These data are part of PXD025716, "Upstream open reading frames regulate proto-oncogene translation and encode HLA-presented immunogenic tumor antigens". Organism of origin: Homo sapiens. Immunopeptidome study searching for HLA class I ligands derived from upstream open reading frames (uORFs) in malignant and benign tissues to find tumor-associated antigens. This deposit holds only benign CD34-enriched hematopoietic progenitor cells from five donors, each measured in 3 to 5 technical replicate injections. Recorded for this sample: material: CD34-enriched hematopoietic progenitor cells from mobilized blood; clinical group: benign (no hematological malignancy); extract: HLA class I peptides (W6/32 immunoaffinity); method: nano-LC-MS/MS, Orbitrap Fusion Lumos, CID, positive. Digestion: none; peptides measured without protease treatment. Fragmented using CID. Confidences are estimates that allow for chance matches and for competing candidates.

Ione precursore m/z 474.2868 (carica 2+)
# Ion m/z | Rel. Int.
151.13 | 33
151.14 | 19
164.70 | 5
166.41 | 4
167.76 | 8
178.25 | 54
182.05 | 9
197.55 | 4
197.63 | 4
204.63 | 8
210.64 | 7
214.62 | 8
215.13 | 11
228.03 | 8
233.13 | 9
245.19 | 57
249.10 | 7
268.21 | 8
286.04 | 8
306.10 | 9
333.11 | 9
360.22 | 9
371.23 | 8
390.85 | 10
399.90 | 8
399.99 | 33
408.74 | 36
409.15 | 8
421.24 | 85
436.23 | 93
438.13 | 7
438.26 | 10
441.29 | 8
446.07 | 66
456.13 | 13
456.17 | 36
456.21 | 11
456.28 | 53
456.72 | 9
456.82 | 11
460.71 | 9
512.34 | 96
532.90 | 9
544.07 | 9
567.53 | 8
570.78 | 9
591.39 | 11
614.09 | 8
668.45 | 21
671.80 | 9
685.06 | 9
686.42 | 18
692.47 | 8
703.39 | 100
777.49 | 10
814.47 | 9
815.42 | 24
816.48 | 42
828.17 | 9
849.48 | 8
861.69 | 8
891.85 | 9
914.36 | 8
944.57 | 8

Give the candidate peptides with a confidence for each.
1) [Gln->pyro-Glu]-QPARPGLLL (90%)

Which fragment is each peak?
245.19 → y2
512.34 → y5
668.45 → y6
436.23 → b4
703.39 → b7
816.48 → b8
408.74 → b8++

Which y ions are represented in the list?
y2, y5 and y6.

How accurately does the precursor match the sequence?
Using the theoretical m/z of 474.2873, one obtains an error of -1.0 ppm.

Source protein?
Phosphoribosylformylglycinamidine synthase (PFAS, O15067), residues 1186 to 1194.